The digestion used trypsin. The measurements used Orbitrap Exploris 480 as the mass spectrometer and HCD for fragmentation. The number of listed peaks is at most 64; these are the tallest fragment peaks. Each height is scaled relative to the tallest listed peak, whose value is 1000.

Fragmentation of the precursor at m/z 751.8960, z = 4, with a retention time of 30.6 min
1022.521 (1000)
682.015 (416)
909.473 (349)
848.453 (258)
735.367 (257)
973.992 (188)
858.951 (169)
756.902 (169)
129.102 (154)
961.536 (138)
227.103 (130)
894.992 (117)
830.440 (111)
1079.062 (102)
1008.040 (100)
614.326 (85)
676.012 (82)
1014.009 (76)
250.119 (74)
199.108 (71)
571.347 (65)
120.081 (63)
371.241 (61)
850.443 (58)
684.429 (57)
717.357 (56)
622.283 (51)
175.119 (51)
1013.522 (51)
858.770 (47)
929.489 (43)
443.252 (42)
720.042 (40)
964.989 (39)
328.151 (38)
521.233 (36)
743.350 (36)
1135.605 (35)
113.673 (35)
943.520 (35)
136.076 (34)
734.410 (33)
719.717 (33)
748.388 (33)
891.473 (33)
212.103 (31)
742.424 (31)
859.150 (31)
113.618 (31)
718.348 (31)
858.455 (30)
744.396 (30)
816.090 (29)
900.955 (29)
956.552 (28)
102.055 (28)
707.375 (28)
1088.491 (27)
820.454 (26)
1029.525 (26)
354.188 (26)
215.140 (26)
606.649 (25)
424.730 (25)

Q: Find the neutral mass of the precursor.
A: 3003.555 Da = 4 × (m/z − 1.00728).

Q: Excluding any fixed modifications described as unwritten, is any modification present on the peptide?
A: No modifications to list.

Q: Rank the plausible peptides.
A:
* NYKDTILLPETGFPMRGDLTKNEPVR, probability 99%

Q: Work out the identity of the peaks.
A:
y(18)^2+ 1022.521
y(18)^3+ 682.015
y(16)^2+ 909.473
b(7) 848.453
b(6) 735.367
y(17)^2+ 973.992
y(15)^2+ 858.951
y(13)^2+ 756.902
b(8) 961.536
internal PE 227.103
y(14)^2+ 830.440
y(19)^2+ 1079.062
y(5) 614.326
y(18)-NH3^2+ 1014.009
a(2) 250.119
internal PE-CO 199.108
imm(F) 120.081
y(3) 371.241
y(15)-NH3^2+ 850.443
b(6)-H2O 717.357
b(5) 622.283
y(1) 175.119
y(18)-H2O^2+ 1013.522
internal DTIL 443.252
y(17)-H2O^2+ 964.989
internal PET 328.151
b(4) 521.233
y(20)^2+ 1135.605
b(8)-H2O 943.520
imm(Y) 136.076
y(19)^3+ 719.717
y(13)-NH3^2+ 748.388
y(6) 742.424
b(6)-NH3 718.348
y(16)-NH3^2+ 900.955
y(8) 956.552
imm(E) 102.055
a(6) 707.375
a(7) 820.454
internal TI 215.140
y(16)^3+ 606.649
b(7)^2+ 424.730